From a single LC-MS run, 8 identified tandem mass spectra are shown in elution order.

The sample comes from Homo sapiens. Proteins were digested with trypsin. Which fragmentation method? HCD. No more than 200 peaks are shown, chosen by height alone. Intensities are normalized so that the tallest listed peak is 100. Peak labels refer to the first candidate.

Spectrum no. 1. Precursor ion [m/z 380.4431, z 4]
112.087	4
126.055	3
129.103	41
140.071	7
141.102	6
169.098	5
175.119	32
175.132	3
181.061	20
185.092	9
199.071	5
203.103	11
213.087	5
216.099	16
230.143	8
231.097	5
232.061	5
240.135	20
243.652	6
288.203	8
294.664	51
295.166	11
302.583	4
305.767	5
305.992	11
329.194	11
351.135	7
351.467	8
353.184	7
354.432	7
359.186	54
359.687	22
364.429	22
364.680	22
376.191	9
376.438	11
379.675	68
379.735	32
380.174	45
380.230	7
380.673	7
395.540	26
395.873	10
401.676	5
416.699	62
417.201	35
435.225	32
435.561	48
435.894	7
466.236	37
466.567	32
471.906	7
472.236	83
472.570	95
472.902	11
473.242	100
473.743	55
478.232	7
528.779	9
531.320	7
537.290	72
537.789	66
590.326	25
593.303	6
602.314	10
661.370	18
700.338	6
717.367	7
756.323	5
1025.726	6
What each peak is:
y1 +R 175.119
y3++ +RQ 230.143
y4++ +E 294.664
y5 +E 717.367
y5++ 359.186
y6++ +D 416.699
y7++ +L 473.242
y8++ +K 537.290
y10+++ +TE 435.225
b2 +SQ 216.099
y5-NH3 700.338
y8-NH3++ 528.779
y9-NH3++ 593.303
b2-NH3 199.071
precursor-NH3++++ 376.191
internal-TE-CO 203.103
internal-TE-H2O 213.087
internal-TE 231.097
R-NH3 immonium 112.087
y4++ isotope 295.166
y5++ isotope 359.687
precursor-NH3++++ isotope 376.438
y6++ isotope 417.201
y10+++ isotope 435.561
y10+++ 2nd isotope 435.894
y7++ isotope 473.743
y8++ isotope 537.789
Sequences that fit:
#1 SQTEKLDEERQR | 99%

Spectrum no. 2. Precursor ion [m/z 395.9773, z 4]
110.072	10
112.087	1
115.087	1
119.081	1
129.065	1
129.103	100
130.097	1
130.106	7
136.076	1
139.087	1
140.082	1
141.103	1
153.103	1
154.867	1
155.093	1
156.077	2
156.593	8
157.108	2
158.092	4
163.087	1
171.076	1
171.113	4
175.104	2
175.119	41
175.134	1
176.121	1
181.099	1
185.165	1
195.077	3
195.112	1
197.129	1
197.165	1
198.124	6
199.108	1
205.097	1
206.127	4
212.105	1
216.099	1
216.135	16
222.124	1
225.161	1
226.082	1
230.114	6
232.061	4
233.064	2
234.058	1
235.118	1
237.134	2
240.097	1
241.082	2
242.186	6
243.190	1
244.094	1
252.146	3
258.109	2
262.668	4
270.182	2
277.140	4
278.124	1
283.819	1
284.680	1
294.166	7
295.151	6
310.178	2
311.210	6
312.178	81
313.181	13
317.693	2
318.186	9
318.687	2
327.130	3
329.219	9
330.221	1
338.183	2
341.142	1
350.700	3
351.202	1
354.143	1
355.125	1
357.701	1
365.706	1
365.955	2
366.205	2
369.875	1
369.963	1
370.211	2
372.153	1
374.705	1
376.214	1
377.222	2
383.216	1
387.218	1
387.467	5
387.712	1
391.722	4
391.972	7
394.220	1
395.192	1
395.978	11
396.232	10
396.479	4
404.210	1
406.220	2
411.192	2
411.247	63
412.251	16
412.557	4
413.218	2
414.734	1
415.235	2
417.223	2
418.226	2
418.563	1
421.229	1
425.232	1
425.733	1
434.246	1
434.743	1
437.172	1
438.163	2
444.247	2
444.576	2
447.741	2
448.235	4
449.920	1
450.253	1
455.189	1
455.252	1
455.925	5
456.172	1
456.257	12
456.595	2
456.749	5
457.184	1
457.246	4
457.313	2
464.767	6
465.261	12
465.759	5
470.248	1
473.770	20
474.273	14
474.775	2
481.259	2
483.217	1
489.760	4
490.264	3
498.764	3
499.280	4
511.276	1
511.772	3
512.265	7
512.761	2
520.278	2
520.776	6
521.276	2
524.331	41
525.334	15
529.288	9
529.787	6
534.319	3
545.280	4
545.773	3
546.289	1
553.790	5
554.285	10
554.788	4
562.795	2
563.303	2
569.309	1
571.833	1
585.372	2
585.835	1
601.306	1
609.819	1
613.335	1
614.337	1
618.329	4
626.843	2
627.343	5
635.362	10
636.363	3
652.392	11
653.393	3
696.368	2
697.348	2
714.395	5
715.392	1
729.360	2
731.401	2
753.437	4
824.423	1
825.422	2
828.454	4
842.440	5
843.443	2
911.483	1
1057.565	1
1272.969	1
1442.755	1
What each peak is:
y1 +R 175.119
y2 +H 312.178
y2++ 156.593
y3 +V 411.247
y3++ 206.127
y4 +L 524.331
y4++ 262.668
y5 +Q 652.392
y6 +T 753.437
y6++ 377.222
y7++ +N 434.246
y8++ +E 498.764
y9++ +Q 562.795
y10++ +K 626.843
y10+++ 418.226
y11+++ +L 455.925
b2 +SK 216.135
b3 +L 329.219
b4 +K 457.313
b5 +Q 585.372
b7 +EN 828.454
b7++ 414.734
b8++ +T 465.261
b9 +Q 1057.565
b9++ 529.288
b11++ +LV 635.362
y1-H2O 157.108
y1-NH3 158.092
y2-H2O 294.166
y2-NH3 295.151
y3-NH3 394.220
y5-NH3++ 318.186
y7-NH3++ 425.733
y8-H2O++ 489.760
y9-H2O++ 553.790
y9-NH3++ 554.285
y10-NH3++ 618.329
b2-H2O 198.124
b2-NH3 199.108
b3-H2O 311.210
b5-NH3++ 284.680
b7-NH3++ 406.220
b9-H2O++ 520.278
b9-NH3++ 520.776
precursor-NH3++++ 391.722
precursor++++ 395.978
internal-TQ-H2O 212.105
internal-NT 216.099
internal-EN-H2O 226.082
internal-TQ 230.114
internal-VH 237.134
internal-QE-H2O 240.097
internal-KL 242.186
internal-EN 244.094
internal-QE 258.109
internal-QEN-H2O 354.143
internal-QEN 372.153
H immonium 110.072
R-NH3 immonium 112.087
y1 isotope 176.121
internal-KL isotope 243.190
y2 isotope 313.181
y5-NH3++ isotope 318.687
b3 isotope 330.221
precursor-NH3++++ isotope 391.972
precursor++++ isotope 396.232
precursor++++ 2nd isotope 396.479
y3 isotope 412.251
y10+++ isotope 418.563
y7++ isotope 434.743
b8++ isotope 465.759
y8-H2O++ isotope 490.264
b9-NH3++ isotope 521.276
y4 isotope 525.334
b9++ isotope 529.787
y9-NH3++ isotope 554.788
y5 isotope 653.393
Sequences that fit:
#1 SKLKQENTQLVHR | 99%

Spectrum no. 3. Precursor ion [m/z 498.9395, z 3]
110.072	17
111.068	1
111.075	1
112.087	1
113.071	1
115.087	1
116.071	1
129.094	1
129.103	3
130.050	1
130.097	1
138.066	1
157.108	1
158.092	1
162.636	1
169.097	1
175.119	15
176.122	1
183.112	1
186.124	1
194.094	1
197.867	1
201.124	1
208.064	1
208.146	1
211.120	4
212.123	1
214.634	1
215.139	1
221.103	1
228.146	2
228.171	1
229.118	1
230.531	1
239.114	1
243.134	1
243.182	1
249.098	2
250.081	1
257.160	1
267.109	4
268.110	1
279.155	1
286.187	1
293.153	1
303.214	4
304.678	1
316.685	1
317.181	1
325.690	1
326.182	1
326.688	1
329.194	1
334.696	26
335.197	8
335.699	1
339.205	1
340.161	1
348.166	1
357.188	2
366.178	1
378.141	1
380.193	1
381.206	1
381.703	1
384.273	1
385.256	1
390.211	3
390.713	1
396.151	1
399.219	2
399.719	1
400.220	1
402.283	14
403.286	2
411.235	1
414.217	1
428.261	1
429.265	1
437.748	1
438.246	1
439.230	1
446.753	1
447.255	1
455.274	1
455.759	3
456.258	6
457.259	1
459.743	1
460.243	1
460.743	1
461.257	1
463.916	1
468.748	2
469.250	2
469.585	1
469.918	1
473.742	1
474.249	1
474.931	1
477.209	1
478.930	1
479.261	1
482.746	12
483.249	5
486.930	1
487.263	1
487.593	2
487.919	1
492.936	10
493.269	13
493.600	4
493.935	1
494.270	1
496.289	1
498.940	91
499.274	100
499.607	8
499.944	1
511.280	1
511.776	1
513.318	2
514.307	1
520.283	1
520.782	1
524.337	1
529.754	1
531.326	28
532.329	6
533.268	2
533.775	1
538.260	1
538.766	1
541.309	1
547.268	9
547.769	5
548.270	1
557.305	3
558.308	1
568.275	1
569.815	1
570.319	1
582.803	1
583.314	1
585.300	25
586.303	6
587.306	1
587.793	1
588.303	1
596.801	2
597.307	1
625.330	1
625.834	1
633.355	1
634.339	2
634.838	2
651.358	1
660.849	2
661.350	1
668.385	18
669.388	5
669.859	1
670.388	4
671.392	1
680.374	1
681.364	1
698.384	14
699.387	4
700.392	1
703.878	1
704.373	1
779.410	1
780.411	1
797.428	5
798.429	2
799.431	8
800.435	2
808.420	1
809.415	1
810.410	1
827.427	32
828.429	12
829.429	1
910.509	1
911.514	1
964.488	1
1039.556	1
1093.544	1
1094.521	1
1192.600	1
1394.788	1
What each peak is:
y1 +R 175.119
y2 +K 303.214
y3 +V 402.283
y4 +E 531.326
y5 +H 668.385
y5++ 334.696
y6 +E 797.428
y6++ 399.219
y7 +L 910.509
y7++ 455.759
y8 +E 1039.556
y8++ 520.283
y9++ +V 569.815
y10++ +E 634.339
b2 +AR 228.146
b3 +E 357.188
b4 +V 456.258
b5 +E 585.300
b5++ 293.153
b6 +L 698.384
b7 +E 827.427
b7++ 414.217
b8 +H 964.488
b8++ 482.746
b9++ +E 547.268
b10 +V 1192.600
b10++ 596.801
b11++ +K 660.849
y1-H2O 157.108
y1-NH3 158.092
y2-NH3 286.187
y3-H2O 384.273
y3-NH3 385.256
y4-H2O 513.318
y4-H2O++ 257.160
y5-NH3 651.358
y5-H2O++ 325.690
y5-NH3++ 326.182
y6-H2O 779.410
y6-H2O++ 390.211
y7-H2O++ 446.753
y8-H2O++ 511.280
y10-H2O++ 625.330
y11-NH3++ 703.878
b2-NH3 211.120
b3-NH3 340.161
b4-NH3 439.230
b5-NH3 568.275
b6-H2O 680.374
b6-NH3 681.364
b7-H2O 809.415
b8-H2O++ 473.742
b9-H2O++ 538.260
b10-H2O++ 587.793
a3 329.194
a4 428.261
a5 557.305
a6 670.388
a7 799.431
precursor-H2O+++ 492.936
precursor-NH3+++ 493.269
precursor+++ 498.940
internal-EV-CO 201.124
internal-EL-CO 215.139
internal-VK 228.171
internal-EV 229.118
internal-EH-CO 239.114
internal-EL 243.134
internal-EH-H2O 249.098
internal-EH 267.109
internal-HEV-H2O 348.166
internal-HEV 366.178
internal-EHE-H2O 378.141
internal-LEH 380.193
internal-EHE 396.151
internal-HEVK 494.270
H immonium 110.072
R-NH3 immonium 112.087
H immonium isotope 111.075
y1 isotope 176.122
b2-NH3 isotope 212.123
internal-EH isotope 268.110
y5++ isotope 335.197
y5++ 2nd isotope 335.699
y6-H2O++ isotope 390.713
y6++ isotope 399.719
y6++ 2nd isotope 400.220
y3 isotope 403.286
a4 isotope 429.265
y7-H2O++ isotope 447.255
b4 isotope 457.259
b8++ isotope 483.249
precursor-NH3+++ isotope 493.600
precursor-NH3+++ 2nd isotope 493.935
precursor+++ isotope 499.274
precursor+++ 2nd isotope 499.607
precursor+++ 3rd isotope 499.944
y8++ isotope 520.782
y4 isotope 532.329
b9-H2O++ isotope 538.766
b9++ isotope 547.769
b9++ 2nd isotope 548.270
a5 isotope 558.308
y9++ isotope 570.319
b5 isotope 586.303
b5 2nd isotope 587.306
b10++ isotope 597.307
y10-H2O++ isotope 625.834
y10++ isotope 634.838
b11++ isotope 661.350
y5 isotope 669.388
a6 isotope 671.392
b6 isotope 699.387
b6 2nd isotope 700.392
y11-NH3++ isotope 704.373
y6-H2O isotope 780.411
y6 isotope 798.429
a7 isotope 800.435
b7 isotope 828.429
b7 2nd isotope 829.429
y7 isotope 911.514
Sequences that fit:
#1 AREVELEHEVKR | 99%

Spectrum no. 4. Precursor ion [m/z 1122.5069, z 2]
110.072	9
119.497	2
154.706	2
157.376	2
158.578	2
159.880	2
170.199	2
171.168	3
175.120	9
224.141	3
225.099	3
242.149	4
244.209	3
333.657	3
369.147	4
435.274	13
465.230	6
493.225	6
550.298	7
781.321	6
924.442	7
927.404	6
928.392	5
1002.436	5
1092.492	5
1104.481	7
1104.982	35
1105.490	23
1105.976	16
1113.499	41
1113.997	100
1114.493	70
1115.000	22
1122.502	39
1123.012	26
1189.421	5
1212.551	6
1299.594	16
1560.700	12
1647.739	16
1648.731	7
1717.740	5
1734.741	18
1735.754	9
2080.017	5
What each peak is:
y1 +R 175.120
y3 +LF 435.274
y4 +D 550.298
y8 924.442
y11 +SSN 1212.551
y12 +S 1299.594
y14 +NF 1560.700
y15 +S 1647.739
y16 +S 1734.741
b2 +QL 242.149
y16-NH3 1717.740
b2-H2O 224.141
b4-NH3 493.225
b7-NH3 781.321
b8-H2O 927.404
b8-NH3 928.392
precursor-H2O++ 1113.499
precursor-NH3++ 1113.997
precursor++ 1122.502
internal-HS 225.099
H immonium 110.072
precursor-NH3++ isotope 1114.493
precursor-NH3++ 2nd isotope 1115.000
precursor++ isotope 1123.012
y15 isotope 1648.731
y16 isotope 1735.754
Sequences that fit:
#1 QLMHSSNFSSSNGSTEDLFR | 99%

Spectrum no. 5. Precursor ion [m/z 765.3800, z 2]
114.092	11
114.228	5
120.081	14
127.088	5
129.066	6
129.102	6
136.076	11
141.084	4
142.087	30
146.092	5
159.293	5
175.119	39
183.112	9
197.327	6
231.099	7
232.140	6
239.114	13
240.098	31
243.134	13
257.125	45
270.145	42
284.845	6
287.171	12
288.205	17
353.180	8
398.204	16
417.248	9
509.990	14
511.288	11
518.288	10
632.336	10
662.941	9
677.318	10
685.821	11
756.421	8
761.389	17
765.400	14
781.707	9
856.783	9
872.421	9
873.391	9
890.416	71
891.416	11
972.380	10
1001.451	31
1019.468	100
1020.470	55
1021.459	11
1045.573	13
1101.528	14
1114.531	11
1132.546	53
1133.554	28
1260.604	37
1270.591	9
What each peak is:
y1 +R 175.119
y2 +L 288.205
y3 +E 417.248
y4 +T 518.288
y5 +N 632.336
y6 +E 761.389
y7 +E 890.416
y8 +E 1019.468
y9 +L 1132.546
y10 +Q 1260.604
b1 +[Acetyl]-V 142.087
b2 +Q 270.145
b3 +Q 398.204
b4 +L 511.288
y7-H2O 872.421
y7-NH3 873.391
y8-H2O 1001.451
y9-H2O 1114.531
y11-H2O++ 685.821
a1 114.092
internal-TE 231.099
internal-LE 243.134
internal-QQ 257.125
y7 isotope 891.416
y8 isotope 1020.470
y9 isotope 1133.554
Sequences that fit:
#1 [Acetyl]-VQQLEEENTELR | 99%

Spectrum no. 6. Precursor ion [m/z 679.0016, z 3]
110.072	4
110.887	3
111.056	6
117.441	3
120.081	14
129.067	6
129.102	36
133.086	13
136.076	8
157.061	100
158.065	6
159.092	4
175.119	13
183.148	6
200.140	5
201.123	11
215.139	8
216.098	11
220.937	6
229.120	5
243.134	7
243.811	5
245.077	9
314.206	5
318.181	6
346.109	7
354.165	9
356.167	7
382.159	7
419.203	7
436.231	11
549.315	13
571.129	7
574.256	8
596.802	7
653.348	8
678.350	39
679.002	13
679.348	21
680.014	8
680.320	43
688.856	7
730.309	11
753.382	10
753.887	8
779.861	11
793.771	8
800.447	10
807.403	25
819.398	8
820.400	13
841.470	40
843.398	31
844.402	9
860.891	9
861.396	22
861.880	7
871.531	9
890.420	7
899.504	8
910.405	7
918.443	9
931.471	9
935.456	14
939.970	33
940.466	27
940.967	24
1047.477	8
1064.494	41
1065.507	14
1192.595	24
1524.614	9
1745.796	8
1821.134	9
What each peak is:
y1 +R 175.119
y3 +NF 436.231
y4 +I 549.315
y6 +EE 807.403
y7 +Q 935.456
y3-NH3 419.203
b3-H2O 382.159
precursor+++ 679.002
F immonium 120.081
Sequences that fit:
#1 [Acetyl]-DELMEAIQKQEEINFR | 85%
#2 something unlisted | 15%

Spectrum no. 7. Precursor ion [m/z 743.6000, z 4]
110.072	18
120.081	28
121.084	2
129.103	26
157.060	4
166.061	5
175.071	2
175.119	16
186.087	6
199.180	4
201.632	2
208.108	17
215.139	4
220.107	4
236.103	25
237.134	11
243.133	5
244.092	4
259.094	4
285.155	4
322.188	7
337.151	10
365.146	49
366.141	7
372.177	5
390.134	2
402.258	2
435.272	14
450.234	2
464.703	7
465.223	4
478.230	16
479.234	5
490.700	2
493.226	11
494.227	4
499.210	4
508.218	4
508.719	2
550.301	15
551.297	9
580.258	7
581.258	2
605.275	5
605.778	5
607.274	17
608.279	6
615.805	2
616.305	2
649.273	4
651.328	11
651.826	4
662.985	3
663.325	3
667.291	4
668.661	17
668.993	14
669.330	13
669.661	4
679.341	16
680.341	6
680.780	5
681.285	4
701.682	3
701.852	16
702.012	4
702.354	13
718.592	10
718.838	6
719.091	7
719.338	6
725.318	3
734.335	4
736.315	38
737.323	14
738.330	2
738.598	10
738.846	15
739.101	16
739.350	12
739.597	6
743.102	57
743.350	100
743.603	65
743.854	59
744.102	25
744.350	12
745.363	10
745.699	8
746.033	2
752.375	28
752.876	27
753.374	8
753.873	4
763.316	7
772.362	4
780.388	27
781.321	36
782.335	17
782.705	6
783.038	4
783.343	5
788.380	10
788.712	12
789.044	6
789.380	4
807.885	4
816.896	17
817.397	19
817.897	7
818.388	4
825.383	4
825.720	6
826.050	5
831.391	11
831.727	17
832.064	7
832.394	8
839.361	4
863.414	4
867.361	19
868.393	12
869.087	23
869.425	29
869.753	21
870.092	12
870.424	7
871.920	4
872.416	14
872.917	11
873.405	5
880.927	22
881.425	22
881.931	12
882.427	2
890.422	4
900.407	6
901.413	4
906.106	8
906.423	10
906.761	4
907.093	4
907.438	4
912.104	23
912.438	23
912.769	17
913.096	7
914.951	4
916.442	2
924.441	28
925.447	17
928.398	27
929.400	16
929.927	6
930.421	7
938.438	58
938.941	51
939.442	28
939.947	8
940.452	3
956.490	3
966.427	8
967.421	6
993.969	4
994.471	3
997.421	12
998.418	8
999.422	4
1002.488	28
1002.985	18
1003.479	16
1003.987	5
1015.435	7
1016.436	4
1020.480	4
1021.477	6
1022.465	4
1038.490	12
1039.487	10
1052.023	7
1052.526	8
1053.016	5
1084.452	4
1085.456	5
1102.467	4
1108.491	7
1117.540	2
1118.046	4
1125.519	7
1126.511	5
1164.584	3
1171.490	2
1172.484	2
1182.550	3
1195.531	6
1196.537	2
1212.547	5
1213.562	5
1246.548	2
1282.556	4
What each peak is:
y1 +R 175.119
y3 +AR 402.258
y3++ 201.632
y10++ 615.805
y11++ +A 651.328
y12++ +T 701.852
y13++ +T 752.375
y14++ +E 816.896
y15++ +Q 880.927
y16++ +D 938.438
y17++ +K 1002.488
y17+++ 668.661
y18++ +V 1052.023
y18+++ 701.682
y19++ +M 1117.540
y19+++ 745.363
y20+++ +E 788.380
y21+++ +E 831.391
y22+++ +L 869.087
y23+++ +E 912.104
y24++++ +H 718.592
b2 +VH 237.134
b7 868.393
y6-NH3 772.362
y8-NH3 956.490
y14-H2O++ 807.885
y15-H2O++ 871.920
y15-NH3++ 872.416
y16-NH3++ 929.927
y17-NH3++ 993.969
precursor-NH3++++ 739.101
internal-ELE 372.177
internal-EEM 390.134
H immonium 110.072
y10++ isotope 616.305
y11++ isotope 651.826
y17+++ isotope 668.993
y17+++ 2nd isotope 669.330
y17+++ 3rd isotope 669.661
y18+++ isotope 702.012
y12++ isotope 702.354
y24++++ isotope 718.838
y24++++ 2nd isotope 719.091
y24++++ 3rd isotope 719.338
precursor-NH3++++ isotope 739.350
precursor-NH3++++ 2nd isotope 739.597
y19+++ isotope 745.699
y19+++ 2nd isotope 746.033
y13++ isotope 752.876
y13++ 2nd isotope 753.374
y13++ 3rd isotope 753.873
y20+++ isotope 788.712
y20+++ 2nd isotope 789.044
y20+++ 3rd isotope 789.380
y14++ isotope 817.397
y14++ 2nd isotope 817.897
y21+++ isotope 831.727
y21+++ 2nd isotope 832.064
y21+++ 3rd isotope 832.394
y22+++ isotope 869.425
y22+++ 2nd isotope 869.753
y22+++ 3rd isotope 870.092
y15-NH3++ isotope 872.917
y15++ isotope 881.425
y15++ 2nd isotope 881.931
y15++ 3rd isotope 882.427
y23+++ isotope 912.438
y23+++ 2nd isotope 912.769
y23+++ 3rd isotope 913.096
y16-NH3++ isotope 930.421
y16++ isotope 938.941
y16++ 2nd isotope 939.442
y16++ 3rd isotope 939.947
y17-NH3++ isotope 994.471
y17++ isotope 1002.985
y17++ 2nd isotope 1003.479
y17++ 3rd isotope 1003.987
y18++ isotope 1052.526
y19++ isotope 1118.046
Sequences that fit:
#1 VHELEEMVKDQETTAEQALEEEARR at M+1 | 90%

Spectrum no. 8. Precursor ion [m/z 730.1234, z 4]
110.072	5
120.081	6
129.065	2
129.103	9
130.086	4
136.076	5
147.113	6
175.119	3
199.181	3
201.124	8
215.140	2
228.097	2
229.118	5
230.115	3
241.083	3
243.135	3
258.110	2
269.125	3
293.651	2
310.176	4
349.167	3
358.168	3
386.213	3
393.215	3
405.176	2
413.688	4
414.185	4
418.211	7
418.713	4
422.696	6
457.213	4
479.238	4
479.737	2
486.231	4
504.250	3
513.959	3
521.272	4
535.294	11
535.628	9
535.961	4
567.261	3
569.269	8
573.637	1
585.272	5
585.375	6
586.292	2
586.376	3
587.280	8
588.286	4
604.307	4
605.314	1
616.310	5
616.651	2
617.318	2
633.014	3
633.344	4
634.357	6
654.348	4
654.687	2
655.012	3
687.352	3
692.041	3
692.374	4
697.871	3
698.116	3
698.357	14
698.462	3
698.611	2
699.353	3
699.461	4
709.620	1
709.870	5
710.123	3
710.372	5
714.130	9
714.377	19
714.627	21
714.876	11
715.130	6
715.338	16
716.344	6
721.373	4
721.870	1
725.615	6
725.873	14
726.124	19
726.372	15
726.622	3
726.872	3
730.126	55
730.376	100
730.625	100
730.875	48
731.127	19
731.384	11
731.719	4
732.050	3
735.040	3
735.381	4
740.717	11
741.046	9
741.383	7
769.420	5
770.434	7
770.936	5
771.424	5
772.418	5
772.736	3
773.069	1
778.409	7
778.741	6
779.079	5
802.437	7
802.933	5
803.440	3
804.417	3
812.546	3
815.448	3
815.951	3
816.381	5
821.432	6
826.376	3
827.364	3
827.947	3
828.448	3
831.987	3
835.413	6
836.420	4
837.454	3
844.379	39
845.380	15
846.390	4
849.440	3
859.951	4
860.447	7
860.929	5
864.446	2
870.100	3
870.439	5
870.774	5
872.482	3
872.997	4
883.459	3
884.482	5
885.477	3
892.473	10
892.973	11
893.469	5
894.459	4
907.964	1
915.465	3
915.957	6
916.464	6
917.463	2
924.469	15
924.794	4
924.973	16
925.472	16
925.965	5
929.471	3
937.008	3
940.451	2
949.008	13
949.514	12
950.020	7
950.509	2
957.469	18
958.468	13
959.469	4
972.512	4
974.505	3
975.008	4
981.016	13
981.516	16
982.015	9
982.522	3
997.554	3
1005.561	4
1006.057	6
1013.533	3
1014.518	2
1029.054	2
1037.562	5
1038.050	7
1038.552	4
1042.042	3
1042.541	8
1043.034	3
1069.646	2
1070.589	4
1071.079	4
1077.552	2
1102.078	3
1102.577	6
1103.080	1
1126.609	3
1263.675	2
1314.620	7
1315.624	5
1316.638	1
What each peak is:
y1 +K 147.113
y2 +Y 310.176
y3 +M[Oxidation] 457.213
y4 +Q 585.272
y5 +L 698.357
y6 +H 835.413
y6++ 418.211
y8 +LE 1077.552
y12++ 802.437
y12+++ 535.294
y13++ +D 859.951
y13+++ 573.637
y14++ +E 924.469
y15++ +I 981.016
y15+++ 654.348
y16++ +L 1037.562
y16+++ 692.041
y17++ +E 1102.078
b4 486.231
b5 +T 587.280
b6 +Q 715.338
b6++ 358.168
b7 +E 844.379
b7++ 422.696
b8 +L 957.469
b8++ 479.238
b11 +IED 1314.620
b17++ 1042.042
b18+++ +H 740.717
b19+++ +L 778.409
b21+++ +QM[Oxidation] 870.100
y1-H2O 129.103
y1-NH3 130.086
y3-CH4SO 393.215
y4-CH4SO 521.272
y4-H2O 567.261
y5-CH4SO 634.357
y6-CH4SO++ 386.213
y12-CH4SO++ 770.434
y13-CH4SO++ 827.947
y14-CH4SO++ 892.473
y14-H2O++ 915.465
y14-NH3++ 915.957
y15-NH3++ 972.512
y16-CH4SO++ 1005.561
y16-NH3++ 1029.054
b2-NH3 269.125
b5-H2O 569.269
b6-H2O++ 349.167
b7-H2O 826.376
b7-NH3 827.364
b7-H2O++ 413.688
b7-NH3++ 414.185
a7 816.381
a8 929.471
precursor-CH4SO++++ 714.130
precursor-H2O++++ 725.615
precursor-NH3++++ 725.873
precursor++++ 730.126
internal-DL-CO 201.124
internal-EL-CO 215.140
internal-DL 229.118
internal-TQ 230.115
internal-EL 243.135
internal-QE 258.110
H immonium 110.072
Y immonium 136.076
y6++ isotope 418.713
b8++ isotope 479.737
y12+++ isotope 535.628
y12+++ 2nd isotope 535.961
b5 isotope 588.286
y15+++ isotope 654.687
y16+++ isotope 692.374
precursor-CH4SO++++ isotope 714.377
precursor-CH4SO++++ 2nd isotope 714.627
precursor-CH4SO++++ 3rd isotope 714.876
b6 isotope 716.344
precursor-NH3++++ isotope 726.124
precursor-NH3++++ 2nd isotope 726.372
precursor-NH3++++ 3rd isotope 726.622
precursor++++ isotope 730.376
precursor++++ 2nd isotope 730.625
precursor++++ 3rd isotope 730.875
b18+++ isotope 741.046
b18+++ 2nd isotope 741.383
y12-CH4SO++ isotope 770.936
b19+++ isotope 778.741
b19+++ 2nd isotope 779.079
y12++ isotope 802.933
y12++ 2nd isotope 803.440
y13-CH4SO++ isotope 828.448
y6 isotope 836.420
b7 isotope 845.380
b7 2nd isotope 846.390
y13++ isotope 860.447
b21+++ isotope 870.439
b21+++ 2nd isotope 870.774
y14-CH4SO++ isotope 892.973
y14-CH4SO++ 2nd isotope 893.469
y14-NH3++ isotope 916.464
y14++ isotope 924.973
y14++ 2nd isotope 925.472
b8 isotope 958.468
b8 2nd isotope 959.469
y15++ isotope 981.516
y15++ 2nd isotope 982.015
y15++ 3rd isotope 982.522
y16-CH4SO++ isotope 1006.057
b17++ isotope 1042.541
b17++ 2nd isotope 1043.034
y17++ isotope 1102.577
y17++ 2nd isotope 1103.080
b11 isotope 1315.624
b11 2nd isotope 1316.638
Sequences that fit:
#1 EREATQELIEDLRKELEHLQM[Oxidation]YK | 99%